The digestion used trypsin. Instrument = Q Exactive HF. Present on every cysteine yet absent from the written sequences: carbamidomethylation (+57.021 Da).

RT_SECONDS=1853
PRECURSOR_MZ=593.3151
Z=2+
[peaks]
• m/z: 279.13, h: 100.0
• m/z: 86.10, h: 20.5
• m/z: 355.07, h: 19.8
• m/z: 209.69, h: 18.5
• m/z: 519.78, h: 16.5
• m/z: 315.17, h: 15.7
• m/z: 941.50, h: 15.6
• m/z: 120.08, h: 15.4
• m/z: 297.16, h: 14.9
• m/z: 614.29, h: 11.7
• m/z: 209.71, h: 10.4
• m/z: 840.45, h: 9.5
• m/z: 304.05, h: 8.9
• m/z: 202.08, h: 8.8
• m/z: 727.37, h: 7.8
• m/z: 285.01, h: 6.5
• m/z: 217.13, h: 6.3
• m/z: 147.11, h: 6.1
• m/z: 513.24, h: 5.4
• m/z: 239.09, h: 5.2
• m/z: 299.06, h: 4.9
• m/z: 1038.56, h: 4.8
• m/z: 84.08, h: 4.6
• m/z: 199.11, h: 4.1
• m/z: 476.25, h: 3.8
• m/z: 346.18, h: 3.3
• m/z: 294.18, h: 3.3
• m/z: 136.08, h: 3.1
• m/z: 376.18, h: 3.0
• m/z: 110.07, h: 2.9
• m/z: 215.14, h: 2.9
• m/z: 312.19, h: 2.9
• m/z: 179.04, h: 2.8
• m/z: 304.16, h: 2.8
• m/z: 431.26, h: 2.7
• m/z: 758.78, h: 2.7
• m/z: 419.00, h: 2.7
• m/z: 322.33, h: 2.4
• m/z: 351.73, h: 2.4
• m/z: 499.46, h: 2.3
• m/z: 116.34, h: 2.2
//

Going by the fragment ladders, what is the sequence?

Charge 2+ and m/z 593.3151 put the neutral mass of the precursor at 1184.616 Da.

We read the y series from the C-terminus, starting from water plus a proton (19.018):
y1 147.11: +128.09 = K
y3 376.18: +229.07 = a mass that would fit D + N
y4 513.24: +137.06 = H
y5 614.29: +101.05 = T
y6 727.37: +113.08 = L/I
y7 840.45: +113.08 = L/I
y8 941.50: +101.05 = T
y9 1038.56: +97.06 = P
From the last y ion to the intact peptide (MH+): 147.06 = F

So far the sequence reads FPTLLTH<gap 229.07>K, with masses in place of the unread parts. Read L as L or I.

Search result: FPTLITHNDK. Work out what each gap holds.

229.07 Da is ND, whose residues add up to 229.070.
The whole peptide comes to 1184.619 Da, against 1184.616 measured.

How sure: 99%
Peak annotations:
84.08: imm K-NH3
86.10: imm L/I
110.07: imm H
120.08: imm F
147.11: y1
217.13: a2
294.18: internal-PTL-H2O
312.19: internal-PTL
346.18: b3
376.18: y3
513.24: y4
519.78: y9 2+
614.29: y5
727.37: y6
840.45: y7
941.50: y8
1038.56: y9